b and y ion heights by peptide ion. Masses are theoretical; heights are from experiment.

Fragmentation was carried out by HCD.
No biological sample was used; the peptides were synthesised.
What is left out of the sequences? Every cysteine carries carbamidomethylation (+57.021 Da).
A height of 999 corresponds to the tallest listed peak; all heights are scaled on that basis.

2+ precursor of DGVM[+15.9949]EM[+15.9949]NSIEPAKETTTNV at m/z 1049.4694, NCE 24
232.129 = 75 "y2"
333.177 = 158 "y3"
419.159 = 90 "b4"
434.225 = 53 "y4"
548.202 = 65 "b5"
695.237 = 59 "b6"
792.410 = 67 "y7"
809.280 = 46 "b7"
913.911 = 133 "y16^2"
933.908 = 167 "b17^2"
960.500 = 999 "y9"
990.930 = 226 "b18^2"
1089.542 = 395 "y10"
1138.439 = 486 "b10"
1202.626 = 65 "y11"
1289.658 = 63 "y12"
1306.529 = 55 "b12"
1403.701 = 158 "y13"
1550.737 = 58 "y14"
1664.714 = 59 "b15"

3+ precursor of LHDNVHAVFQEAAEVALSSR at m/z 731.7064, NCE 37
175.119 = 279 "y1"
251.150 = 526 "b2"
262.151 = 62 "y2"
349.183 = 185 "y3"
358.677 = 741 "b6^2"
366.177 = 110 "b3"
394.196 = 999 "b7^2"
443.730 = 437 "b8^2"
462.267 = 226 "y4"
480.220 = 86 "b4"
517.264 = 119 "b9^2"
533.304 = 606 "y5"
579.289 = 465 "b5"
581.294 = 173 "b10^2"
632.373 = 543 "y6"
645.815 = 223 "b11^2"
681.333 = 167 "b12^2"
716.347 = 192 "b6"
761.415 = 543 "y7"
787.385 = 277 "b7"
832.452 = 647 "y8"
886.453 = 272 "b8"
903.489 = 624 "y9"
1032.532 = 462 "y10"
1033.521 = 375 "b9"
1160.591 = 229 "y11"
1161.580 = 143 "b10"
1307.659 = 270 "y12"
1406.727 = 90 "y13"
1477.765 = 79 "y14"

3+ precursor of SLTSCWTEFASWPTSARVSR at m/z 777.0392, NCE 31
175.119 = 83 "y1"
201.123 = 504 "b2"
294.682 = 29 "y5^2"
302.171 = 147 "b3"
437.249 = 132 "y8^2"
530.288 = 89 "y9^2"
573.804 = 155 "y10^2"
609.323 = 259 "y11^2"
682.857 = 431 "y12^2"
747.378 = 359 "y13^2"
797.902 = 969 "y14^2"
873.490 = 82 "y8"
890.942 = 999 "y15^2"
970.957 = 519 "y16^2"
1014.473 = 777 "y17^2"
1034.483 = 50 "b18^2"
1064.997 = 701 "y18^2"

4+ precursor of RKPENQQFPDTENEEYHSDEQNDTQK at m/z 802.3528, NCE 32
147.113 = 66 "y1"
275.171 = 53 "y2"
285.203 = 42 "b2"
313.174 = 28 "b5^2"
376.219 = 192 "y3"
377.204 = 112 "b6^2"
441.233 = 276 "b7^2"
491.246 = 45 "y4"
511.299 = 87 "b4"
514.767 = 332 "b8^2"
601.258 = 86 "y10^2"
605.289 = 72 "y5"
625.342 = 102 "b5"
682.789 = 80 "y11^2"
726.961 = 243 "y18^3"
733.348 = 69 "y6"
747.311 = 41 "y12^2"
753.400 = 117 "b6"
775.984 = 56 "y19^3"
857.395 = 31 "b14^2"
862.390 = 88 "y7"
868.853 = 67 "y14^2"
881.459 = 215 "b7"
933.375 = 59 "y15^2"
977.417 = 86 "y8"
983.898 = 188 "y16^2"
1028.527 = 278 "b8"
1041.412 = 156 "y17^2"
1064.449 = 214 "y9"
1089.938 = 999 "y18^2"
1163.473 = 147 "y19^2"
1201.508 = 121 "y10"
1364.571 = 49 "y11"
1493.614 = 39 "y12"

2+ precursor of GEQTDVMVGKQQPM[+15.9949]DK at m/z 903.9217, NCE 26
187.071 = 49 "b2"
262.140 = 60 "y2"
315.130 = 77 "b3"
416.178 = 85 "b4"
506.228 = 842 "y4"
531.205 = 175 "b5"
630.273 = 316 "b6"
634.286 = 79 "y5"
638.823 = 233 "y11^2"
746.860 = 111 "y13^2"
761.313 = 312 "b7"
762.345 = 236 "y6"
810.890 = 295 "y14^2"
830.869 = 186 "b15^2"
860.382 = 388 "b8"
890.440 = 74 "y7"
947.461 = 999 "y8"
1046.530 = 429 "y9"
1173.557 = 143 "b11"
1177.570 = 570 "y10"
1276.639 = 189 "y11"
1301.615 = 507 "b12"

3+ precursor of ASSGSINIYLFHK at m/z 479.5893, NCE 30
147.113 = 167 "y1"
159.076 = 410 "b2"
272.666 = 11 "y4^2"
284.172 = 448 "y2"
354.197 = 66 "y5^2"
390.162 = 14 "b5"
410.739 = 16 "y6^2"
431.240 = 424 "y3"
467.761 = 70 "y7^2"
524.303 = 83 "y8^2"
544.324 = 533 "y4"
567.819 = 96 "y9^2"
596.330 = 152 "y10^2"
617.289 = 39 "b7"
639.846 = 138 "y11^2"
683.362 = 77 "y12^2"
707.388 = 999 "y5"
820.472 = 329 "y6"
934.515 = 629 "y7"
1047.599 = 81 "y8"
1134.631 = 27 "y9"
1191.652 = 34 "y10"

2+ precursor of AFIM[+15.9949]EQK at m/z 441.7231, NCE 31
147.113 = 380 "y1"
219.113 = 467 "b2"
275.171 = 130 "y2"
332.197 = 54 "b3"
332.670 = 161 "y5^2"
404.214 = 184 "y3"
406.205 = 258 "y6^2"
551.249 = 601 "y4"
664.333 = 999 "y5"
811.402 = 154 "y6"

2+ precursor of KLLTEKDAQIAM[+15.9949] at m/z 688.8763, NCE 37
166.053 = 999 "y1"
237.090 = 854 "y2"
242.186 = 132 "b2"
350.174 = 67 "y3"
355.270 = 204 "b3"
414.745 = 36 "b7^2"
450.263 = 49 "b8^2"
456.318 = 65 "b4"
478.233 = 14 "y4"
514.293 = 44 "b9^2"
570.835 = 15 "b10^2"
585.361 = 168 "b5"
713.456 = 94 "b6"
792.392 = 25 "y7"
828.483 = 72 "b7"
899.520 = 189 "b8"
1022.482 = 40 "y9"
1027.578 = 212 "b9"
1135.566 = 32 "y10"
1140.662 = 69 "b10"
1211.699 = 25 "b11"
1248.650 = 14 "y11"